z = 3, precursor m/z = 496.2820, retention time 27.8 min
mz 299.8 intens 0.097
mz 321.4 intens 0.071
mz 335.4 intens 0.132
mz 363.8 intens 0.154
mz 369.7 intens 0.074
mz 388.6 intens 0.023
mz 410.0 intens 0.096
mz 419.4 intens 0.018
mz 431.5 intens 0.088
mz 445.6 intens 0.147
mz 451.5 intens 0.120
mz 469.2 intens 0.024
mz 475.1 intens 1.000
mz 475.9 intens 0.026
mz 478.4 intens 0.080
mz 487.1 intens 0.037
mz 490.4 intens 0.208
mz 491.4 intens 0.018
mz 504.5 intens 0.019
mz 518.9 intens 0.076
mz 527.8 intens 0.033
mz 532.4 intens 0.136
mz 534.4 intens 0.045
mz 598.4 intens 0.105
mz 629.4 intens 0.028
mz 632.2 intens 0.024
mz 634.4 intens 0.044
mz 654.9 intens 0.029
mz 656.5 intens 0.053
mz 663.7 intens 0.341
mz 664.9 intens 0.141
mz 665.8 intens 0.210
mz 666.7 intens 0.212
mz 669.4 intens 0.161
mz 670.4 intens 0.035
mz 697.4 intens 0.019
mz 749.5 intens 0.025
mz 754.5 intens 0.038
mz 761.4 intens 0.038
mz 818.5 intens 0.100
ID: (tmtpro)-NIHGYM(ox)K(tmtpro), high, 99%
Mods: a TMTpro tag on the N-terminus, oxidation on M6 and a TMTpro tag on K7
Bond coverage: 6 of 6
Measured neutral mass: 1485.824 Da
Stretches of unproven order: none
What each peak is: 451.5 (y1) | 598.4 (y2) | 299.8 (y2^2) | 761.4 (y3) | 818.5 (y4) | 410.0 (y4^2) | 478.4 (y5^2) | 419.4 (b1) | 532.4 (b2) | 669.4 (b3) | 335.4 (b3^2) | 363.8 (b4^2) | 445.6 (b5^2) | 518.9 (b6^2) | 490.4 (precursor-18^3) | 670.4 (b3 isotope)

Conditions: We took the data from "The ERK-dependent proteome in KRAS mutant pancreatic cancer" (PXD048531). The sample was prepared from Homo sapiens. Conditions of this sample: material: cultured cells; health: pancreatic ductal adenocarcinoma (KRAS mutant); extract: total peptides (global proteome); multiplexed conditions: SCH772984 1 uM vs vehicle (DMSO), 1 h and 24 h; fraction: 16. Protein cleavage by trypsin. Fragmentation was carried out by CID, with Orbitrap Fusion Lumos as the instrument. Low-resolution MS/MS; allow 0.5 m/z on fragment masses.